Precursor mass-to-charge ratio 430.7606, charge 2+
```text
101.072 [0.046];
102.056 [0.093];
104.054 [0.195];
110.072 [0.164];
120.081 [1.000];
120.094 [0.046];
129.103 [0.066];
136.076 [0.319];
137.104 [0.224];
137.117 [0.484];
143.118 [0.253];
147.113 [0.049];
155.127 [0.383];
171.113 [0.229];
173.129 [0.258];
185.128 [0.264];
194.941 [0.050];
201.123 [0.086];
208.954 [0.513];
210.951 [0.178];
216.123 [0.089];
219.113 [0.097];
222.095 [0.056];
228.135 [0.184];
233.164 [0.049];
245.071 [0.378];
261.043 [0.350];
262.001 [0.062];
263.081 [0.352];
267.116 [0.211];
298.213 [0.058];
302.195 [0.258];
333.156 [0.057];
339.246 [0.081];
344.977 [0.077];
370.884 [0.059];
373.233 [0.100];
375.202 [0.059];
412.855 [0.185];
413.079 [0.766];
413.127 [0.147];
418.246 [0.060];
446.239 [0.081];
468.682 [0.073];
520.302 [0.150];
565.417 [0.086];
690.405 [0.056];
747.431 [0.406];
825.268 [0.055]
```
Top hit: IGGIFAFK(+8.01)
Certainty: 0.99
Monoisotopic mass: 859.5047 Da | Precursor mass error: +2.2 ppm | Intensity explained: 37% | Backbone bonds with an ion: 7 of 7 | Source protein: Sterol carrier protein 2 (SCP2, P22307)
Peak identities:
120.08 imm. F
137.12 y1-H2O
143.12 a2
155.13 y1
171.11 b2
228.14 b3
302.20 y2
373.23 y3
375.20 int GGIF
520.30 y4
690.41 y6
747.43 y7

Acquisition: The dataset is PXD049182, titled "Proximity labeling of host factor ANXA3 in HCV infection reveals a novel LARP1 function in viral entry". Experimental condition: organism: Homo sapiens; hepatitis C virus; strain: Huh7.5; material: cell lysate streptavidin pull-down; extract: biotinylated proteins, streptavidin enrichment, in-gel trypsin digest. Proteins were proteolysed with trypsin. Measured on Q Exactive (HCD).